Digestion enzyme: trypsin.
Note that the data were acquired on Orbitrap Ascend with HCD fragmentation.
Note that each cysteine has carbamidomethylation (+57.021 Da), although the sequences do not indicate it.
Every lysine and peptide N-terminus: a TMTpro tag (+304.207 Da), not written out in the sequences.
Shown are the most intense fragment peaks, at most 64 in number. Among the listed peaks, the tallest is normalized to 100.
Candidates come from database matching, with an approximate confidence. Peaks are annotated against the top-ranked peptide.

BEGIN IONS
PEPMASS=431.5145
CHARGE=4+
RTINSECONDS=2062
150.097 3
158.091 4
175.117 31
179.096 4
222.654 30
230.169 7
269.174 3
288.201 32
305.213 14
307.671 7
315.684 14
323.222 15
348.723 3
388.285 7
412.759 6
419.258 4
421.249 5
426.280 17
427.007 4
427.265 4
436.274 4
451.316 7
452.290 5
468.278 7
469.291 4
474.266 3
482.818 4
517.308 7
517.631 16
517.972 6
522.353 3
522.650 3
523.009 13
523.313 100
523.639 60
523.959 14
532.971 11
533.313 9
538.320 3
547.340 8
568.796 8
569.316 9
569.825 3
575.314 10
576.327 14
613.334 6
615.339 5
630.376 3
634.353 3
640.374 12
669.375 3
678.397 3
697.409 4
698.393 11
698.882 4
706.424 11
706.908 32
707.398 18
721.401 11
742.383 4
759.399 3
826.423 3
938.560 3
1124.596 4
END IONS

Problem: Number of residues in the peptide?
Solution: 9 residues.

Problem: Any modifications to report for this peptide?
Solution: No, nothing to report.

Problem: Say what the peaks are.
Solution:
175.117 → y1
222.654 → y3++
315.684 → y5++
759.399 → y6
419.258 → b1
426.280 → b2++
482.818 → b3++
547.340 → b4++
640.374 → b6++
158.091 → y1-NH3
613.334 → y5-NH3
742.383 → y6-NH3
427.007 → prec-H2O++++
427.265 → prec-NH3++++
305.213 → tag ion

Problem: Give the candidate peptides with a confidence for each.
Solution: NKLEGEIRR
Confidence in the match: 99%

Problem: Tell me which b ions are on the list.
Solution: b1, b2, b3, b4 and b6.

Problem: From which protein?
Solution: Angiomotin-like protein 1 (AMOTL1, Q8IY63, Homo sapiens), residues 502 to 510 (not unique: other genes encoding it, 3).

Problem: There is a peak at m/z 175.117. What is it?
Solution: That's y1 at m/z 175.117, in other words the last residue (R), charge 1+.